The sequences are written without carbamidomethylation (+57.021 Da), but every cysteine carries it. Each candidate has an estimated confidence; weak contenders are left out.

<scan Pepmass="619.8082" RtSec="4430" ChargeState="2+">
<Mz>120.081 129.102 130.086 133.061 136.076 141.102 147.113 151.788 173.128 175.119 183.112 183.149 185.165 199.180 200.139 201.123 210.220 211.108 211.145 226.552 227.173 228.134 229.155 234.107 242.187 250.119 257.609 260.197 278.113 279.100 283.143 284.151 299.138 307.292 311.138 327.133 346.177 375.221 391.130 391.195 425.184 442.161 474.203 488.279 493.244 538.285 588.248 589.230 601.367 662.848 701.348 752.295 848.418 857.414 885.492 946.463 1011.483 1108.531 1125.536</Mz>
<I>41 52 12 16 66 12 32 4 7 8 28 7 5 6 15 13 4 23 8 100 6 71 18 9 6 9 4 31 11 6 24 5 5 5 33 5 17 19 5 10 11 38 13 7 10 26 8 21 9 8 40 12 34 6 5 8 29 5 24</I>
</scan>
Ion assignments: 120.081: F immonium | 129.102: y1-H2O | 130.086: y1-NH3 | 136.076: Y immonium | 147.113: y1 | 200.139: a2 | 211.108: b2-NH3 | 228.134: b2 | 242.187: y2-H2O | 250.119: int(NY-CO) | 260.197: y2 | 278.113: int(NY) | 279.100: int(YD) | 283.143: int(YF-CO) | 299.138: int(YY-CO) | 311.138: int(YF) | 327.133: int(YY) | 375.221: y3 | 391.195: b3 | 425.184: int(NYF) | 442.161: int(YYD) | 474.203: int(YFY) | 538.285: y4 | 588.248: int(NYFY) | 589.230: int(FYYD) | 701.348: y5 | 848.418: y6 | 1011.483: y7 | 1125.536: y8
Best hit: INYFYYDIK [0.99]
PTMs: none
Molecular formula: C62H83N11O16
Theoretical neutral mass: 1237.6019 Da
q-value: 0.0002

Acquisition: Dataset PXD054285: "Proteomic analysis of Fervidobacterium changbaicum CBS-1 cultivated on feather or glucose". This sample is of Fervidobacterium changbaicum origin. Bead-beating protein extraction, short SDS-PAGE migration, single band excision, cysteine alkylation, trypsin digestion; Exploris 480 data-dependent acquisition, label-free spectral counting. Sample details: strain: CBS-1; genome: CP026721. The peptides come from proteins digested with trypsin. MS used: Orbitrap Exploris 480.